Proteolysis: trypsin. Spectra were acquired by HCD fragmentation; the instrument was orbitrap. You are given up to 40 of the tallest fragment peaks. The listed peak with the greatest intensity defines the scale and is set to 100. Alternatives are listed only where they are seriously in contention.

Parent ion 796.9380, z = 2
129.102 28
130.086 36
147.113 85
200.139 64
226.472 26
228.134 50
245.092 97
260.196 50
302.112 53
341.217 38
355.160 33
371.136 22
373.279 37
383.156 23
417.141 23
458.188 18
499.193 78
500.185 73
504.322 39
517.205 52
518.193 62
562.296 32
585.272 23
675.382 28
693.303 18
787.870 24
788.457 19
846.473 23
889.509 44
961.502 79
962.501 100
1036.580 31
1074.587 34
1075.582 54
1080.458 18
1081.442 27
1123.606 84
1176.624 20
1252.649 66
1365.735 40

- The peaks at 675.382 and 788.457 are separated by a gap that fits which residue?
  Gap of 113.075 observed, consistent with residue mass 113.084 for leucine or isoleucine (L/I).

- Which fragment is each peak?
  y5 = 562.30; y6 = 675.38; y7 = 788.46; y8 = 889.51; y9 = 1036.58; y10 = 1123.61; y11 = 1252.65; y12 = 1365.74; b2 = 228.13; b3 = 341.22; a2 = 200.14

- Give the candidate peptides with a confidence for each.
  NLLESFTLLSNVSR
Probability: 99%

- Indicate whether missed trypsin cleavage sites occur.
  No, none.

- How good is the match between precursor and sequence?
  By calculation the m/z is 796.9358, which means an error of +2.8 ppm.

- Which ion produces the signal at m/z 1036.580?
  The ion y9 accounts for m/z 1036.580: the last 9 residues (FTLLSNVSR), charge 1+.